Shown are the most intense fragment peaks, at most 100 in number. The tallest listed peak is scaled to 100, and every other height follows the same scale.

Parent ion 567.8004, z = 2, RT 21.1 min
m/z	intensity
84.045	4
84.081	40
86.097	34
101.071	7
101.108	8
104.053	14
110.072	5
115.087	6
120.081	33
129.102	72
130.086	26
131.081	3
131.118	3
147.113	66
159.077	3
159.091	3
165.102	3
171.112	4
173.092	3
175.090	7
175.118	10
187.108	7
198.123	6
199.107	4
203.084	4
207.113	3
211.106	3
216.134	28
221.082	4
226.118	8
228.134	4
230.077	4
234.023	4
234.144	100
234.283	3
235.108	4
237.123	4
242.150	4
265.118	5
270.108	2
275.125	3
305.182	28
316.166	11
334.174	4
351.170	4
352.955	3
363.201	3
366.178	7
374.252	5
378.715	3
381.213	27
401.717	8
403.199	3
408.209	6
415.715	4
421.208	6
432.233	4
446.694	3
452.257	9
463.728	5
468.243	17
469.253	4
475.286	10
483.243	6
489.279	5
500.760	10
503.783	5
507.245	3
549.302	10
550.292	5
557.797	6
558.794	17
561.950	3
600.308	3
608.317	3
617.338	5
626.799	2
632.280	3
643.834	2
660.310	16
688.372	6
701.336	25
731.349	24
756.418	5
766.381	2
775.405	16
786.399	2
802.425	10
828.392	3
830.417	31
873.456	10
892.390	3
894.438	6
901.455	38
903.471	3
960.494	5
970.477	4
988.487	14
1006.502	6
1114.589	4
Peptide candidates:
1) MASRVDAVASK	confident
Molecular formula: C46H83N15O16S | Backbone bonds with an ion: 6 of 10 | Observed mass: 1133.586 Da | Order not shown by the fragments: M1-A2, S3-D6
Fragment matches: 147.113 = y1 | 234.144 = y2 | 305.182 = y3 | 475.286 = y5 | 203.084 = b2 | 660.310 = b6 | 731.349 = b7 | 366.178 = b7++ | 830.417 = b8 | 415.715 = b8++ | 901.455 = b9 | 988.487 = b10 | 129.102 = y1-H2O | 130.086 = y1-NH3 | 216.134 = y2-H2O | 970.477 = b10-H2O | 175.090 = a2 | 802.425 = a8 | 873.456 = a9 | 960.494 = a10 | 558.794 = p-H2O++ | 131.081 = int AS-CO | 159.077 = int AS | 171.112 = int AV | 242.150 = int AVA | 84.081 = immonium K-NH3 | 101.108 = immonium K | 104.053 = immonium M

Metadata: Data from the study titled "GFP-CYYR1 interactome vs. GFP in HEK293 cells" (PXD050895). Sample source (organism): Homo sapiens. Conditions of this sample: strain: HEK293; material: cell lysate; extract: GFP-Trap affinity pull-down. The protein sample was treated with trypsin for digestion. Tandem mass spectra were obtained on Q Exactive HF-X by means of HCD fragmentation.